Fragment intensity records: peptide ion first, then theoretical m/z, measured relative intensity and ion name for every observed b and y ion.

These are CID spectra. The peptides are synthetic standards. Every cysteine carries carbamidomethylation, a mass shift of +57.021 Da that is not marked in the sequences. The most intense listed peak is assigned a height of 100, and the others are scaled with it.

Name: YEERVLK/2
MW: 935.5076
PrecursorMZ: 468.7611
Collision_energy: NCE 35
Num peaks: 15
147.113 14 y1
260.197 7 y2
293.113 27 b2
322.708 23 y5²⁺
339.166 2 b5²⁺
359.265 4 y3
387.229 8 y6²⁺
395.708 1 b6²⁺
422.156 7 b3
515.366 23 y4
578.257 9 b4
644.409 68 y5
677.325 22 b5
773.452 15 y6
790.409 100 b6

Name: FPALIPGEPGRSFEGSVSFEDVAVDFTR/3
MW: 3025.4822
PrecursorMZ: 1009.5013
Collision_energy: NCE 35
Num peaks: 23
423.235 2 y3
429.250 3 b4
542.334 7 b5
708.367 2 y6
807.436 3 y7
825.451 2 b8
829.389 1 y15²⁺
871.449 1 b17²⁺
922.463 2 y8
1051.505 1 y9
1053.021 1 b20²⁺
1101.527 9 y20²⁺
1110.534 1 b21²⁺
1160.068 1 b22²⁺
1194.559 3 y22²⁺
1195.587 2 b23²⁺
1198.574 1 y10
1243.085 100 y23²⁺
1285.606 3 y11
1299.627 11 y24²⁺
1302.635 1 b25²⁺
1356.169 4 y25²⁺
1391.688 3 y26²⁺

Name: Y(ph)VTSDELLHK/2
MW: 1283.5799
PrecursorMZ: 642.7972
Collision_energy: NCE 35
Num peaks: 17
284.172 11 y2
343.105 20 b2
397.256 11 y3
421.224 2 y7²⁺
444.153 25 b3
471.748 79 y8²⁺
510.340 13 y4
521.282 6 y9²⁺
531.185 3 b4
569.744 2 b9²⁺
754.409 24 y6
775.255 6 b6
841.441 48 y7
888.339 9 b7
942.489 100 y8
1001.423 8 b8
1138.482 18 b9

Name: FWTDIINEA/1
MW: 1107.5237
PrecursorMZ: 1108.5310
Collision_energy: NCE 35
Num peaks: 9
446.225 1 y4
550.230 6 b4
559.309 2 y5
663.314 27 b5
674.336 2 y6
775.383 8 y7
776.398 47 b6
890.441 17 b7
1019.483 100 b8

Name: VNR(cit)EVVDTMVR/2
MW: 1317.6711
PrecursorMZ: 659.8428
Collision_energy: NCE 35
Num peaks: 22
214.119 8 b2
274.187 10 y2
311.155 4 y5²⁺
371.204 11 b3
405.228 15 y3
457.733 1 b8²⁺
500.246 16 b4
506.276 27 y4
523.253 1 b9²⁺
553.287 54 y9²⁺
599.315 22 b5
610.309 20 y10²⁺
621.302 72 y5
698.383 14 b6
720.371 100 y6
813.410 11 b7
819.439 55 y7
914.458 7 b8
948.482 72 y8
1045.498 5 b9
1105.567 14 y9
1144.567 11 b10

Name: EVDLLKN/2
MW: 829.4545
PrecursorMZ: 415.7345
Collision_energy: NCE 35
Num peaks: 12
133.061 14 y1
229.118 6 b2
244.166 4 y4²⁺
261.156 100 y2
301.679 2 y5²⁺
344.145 2 b3
374.240 46 y3
457.229 2 b4
487.324 4 y4
570.313 7 b5
602.351 18 y5
698.408 9 b6

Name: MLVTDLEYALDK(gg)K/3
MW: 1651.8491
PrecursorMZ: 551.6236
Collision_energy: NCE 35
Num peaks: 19
195.129 1 y2²⁺
245.132 9 b2
309.184 1 y4²⁺
344.200 4 b3
389.251 9 y2
426.235 5 y6²⁺
504.278 11 y3
560.275 1 b5
604.812 2 y9²⁺
617.362 12 y4
655.335 11 y10²⁺
673.359 2 b6
688.399 7 y5
704.870 100 y11²⁺
761.412 16 y12²⁺
802.401 7 b7
851.462 4 y6
965.465 4 b8
1036.502 3 b9

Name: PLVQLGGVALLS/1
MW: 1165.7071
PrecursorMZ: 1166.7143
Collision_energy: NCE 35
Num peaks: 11
438.271 6 b4
551.355 7 b5
608.377 4 b6
665.398 4 b7
729.451 2 y8
764.466 26 b8
835.504 31 b9
857.509 3 y9
948.588 67 b10
956.578 1 y10
1061.672 100 b11

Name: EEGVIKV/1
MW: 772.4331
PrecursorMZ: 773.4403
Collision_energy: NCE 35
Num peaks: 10
246.181 42 y2
259.092 6 b2
316.114 12 b3
359.265 71 y3
415.182 64 b4
458.334 8 y4
515.355 100 y5
528.266 81 b5
644.398 44 y6
656.361 90 b6

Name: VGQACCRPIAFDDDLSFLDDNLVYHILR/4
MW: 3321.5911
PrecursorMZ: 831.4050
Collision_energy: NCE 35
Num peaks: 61
285.156 4 b3
288.203 3 y2
343.206 1 y8³⁺
351.208 1 y5²⁺
356.193 4 b4
401.287 7 y3
416.681 3 b7²⁺
457.285 1 y7²⁺
465.208 1 b8²⁺
514.306 5 y8²⁺
516.224 3 b5
521.750 8 b9²⁺
538.346 13 y4
557.268 9 b10²⁺
571.819 7 y9²⁺
573.314 3 y14³⁺
629.333 9 y10²⁺
630.802 5 b11²⁺
676.254 3 b6
685.875 9 y11²⁺
688.316 8 b12²⁺
701.409 28 y5
737.364 7 y18³⁺
745.829 4 b13²⁺
759.409 25 y12²⁺
761.043 8 y19³⁺
798.737 7 y20³⁺
800.478 18 y6
802.925 36 y13²⁺
803.343 39 b14²⁺
859.467 20 y14²⁺
903.401 7 b16²⁺
913.562 4 y7
916.981 8 y15²⁺
929.408 1 b8
974.494 13 y16²⁺
974.778 16 b25³⁺
976.935 4 b17²⁺
989.809 70 y24³⁺
1012.472 3 b26³⁺
1013.488 100 y25³⁺
1027.605 8 y8
1032.008 34 y17²⁺
1033.477 17 b18²⁺
1042.492 7 b9
1050.167 8 b27³⁺
1056.174 16 y26³⁺
1075.182 82 y27³⁺
1090.991 4 b19²⁺
1105.542 36 y18²⁺
1113.529 5 b10
1141.060 34 y19²⁺
1142.632 25 y9
1148.504 5 b20²⁺
1197.602 5 y20²⁺
1205.526 5 b21²⁺
1246.129 5 y21²⁺
1257.659 8 y10
1260.598 3 b11
1262.068 3 b22²⁺
1370.743 3 y11

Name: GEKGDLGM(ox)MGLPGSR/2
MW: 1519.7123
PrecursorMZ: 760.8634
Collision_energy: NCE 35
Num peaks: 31
262.151 1 y2
315.166 1 b3
319.172 4 y3
372.188 4 b4
416.225 100 y4
487.215 23 b5
517.760 1 y10²⁺
529.309 10 y5
575.273 2 y11²⁺
586.331 27 y6
600.299 21 b6
601.781 6 b12²⁺
603.784 2 y12²⁺
630.292 1 b13²⁺
657.320 6 b7
667.831 58 y13²⁺
673.808 2 b14²⁺
717.371 21 y7
732.353 4 y14²⁺
804.356 4 b8
864.407 7 y8
921.428 41 y9
935.396 9 b9
992.418 6 b10
1034.512 32 y10
1105.502 60 b11
1149.539 8 y11
1202.554 1 b12
1206.561 32 y12
1259.576 1 b13
1346.608 2 b14